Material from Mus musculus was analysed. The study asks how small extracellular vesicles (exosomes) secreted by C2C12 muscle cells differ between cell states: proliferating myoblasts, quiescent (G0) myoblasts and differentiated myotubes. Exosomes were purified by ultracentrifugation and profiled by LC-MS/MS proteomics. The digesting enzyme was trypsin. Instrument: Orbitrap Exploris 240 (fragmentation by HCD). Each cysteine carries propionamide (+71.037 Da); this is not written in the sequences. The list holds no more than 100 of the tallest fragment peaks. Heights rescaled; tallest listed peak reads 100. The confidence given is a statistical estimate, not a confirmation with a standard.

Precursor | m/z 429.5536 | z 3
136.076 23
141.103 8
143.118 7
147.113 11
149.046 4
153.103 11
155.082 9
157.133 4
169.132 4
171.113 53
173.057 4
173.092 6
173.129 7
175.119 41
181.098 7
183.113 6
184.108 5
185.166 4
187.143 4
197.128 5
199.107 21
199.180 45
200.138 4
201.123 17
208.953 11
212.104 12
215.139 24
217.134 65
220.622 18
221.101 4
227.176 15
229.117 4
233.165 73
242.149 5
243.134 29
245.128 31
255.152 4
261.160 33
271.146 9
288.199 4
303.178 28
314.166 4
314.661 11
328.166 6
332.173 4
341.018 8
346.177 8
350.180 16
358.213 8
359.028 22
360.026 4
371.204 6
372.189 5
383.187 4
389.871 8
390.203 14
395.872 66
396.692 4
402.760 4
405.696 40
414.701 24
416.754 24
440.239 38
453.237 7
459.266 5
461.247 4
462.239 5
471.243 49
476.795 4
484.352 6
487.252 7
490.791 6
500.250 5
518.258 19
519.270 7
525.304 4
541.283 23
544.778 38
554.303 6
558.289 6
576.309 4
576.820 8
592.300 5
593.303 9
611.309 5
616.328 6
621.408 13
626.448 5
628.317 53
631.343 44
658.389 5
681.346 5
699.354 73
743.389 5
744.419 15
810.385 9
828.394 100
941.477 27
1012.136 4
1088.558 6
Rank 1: TPFLEASTHQR - almost certain, 99%
Chemical formula: C56H87N17O18; Observed mass: 1285.639 Da
Fragment ions: {"a2": 171.113, "y1": 175.119, "b2-H2O": 181.098, "b2": 199.107, "int(LE-CO)": 215.139, "int(PF-CO)": 217.134, "y3 2+": 220.622, "int(FL-CO)": 233.165, "int(LE)": 243.134, "int(PF)": 245.128, "int(FL)": 261.160, "y4 2+": 271.146, "y2": 303.178, "y5 2+": 314.661, "b3-H2O": 328.166, "b3": 346.177, "y6 2+": 350.180, "int(PFL)": 358.213, "int(FLE-H2O)": 372.189, "int(FLE)": 390.203, "y10 3+": 395.872, "y7-H2O 2+": 405.696, "y7 2+": 414.701, "y3": 440.239, "b4": 459.266, "y8-H2O 2+": 462.239, "y8 2+": 471.243, "int(PFLE)": 487.252, "y4": 541.283, "y9 2+": 544.778, "int(PFLEA)": 558.289, "y10 2+": 593.303, "y5": 628.317, "y6-H2O": 681.346, "y6": 699.354, "y7-H2O": 810.385, "y7": 828.394, "y8": 941.477, "y9": 1088.558}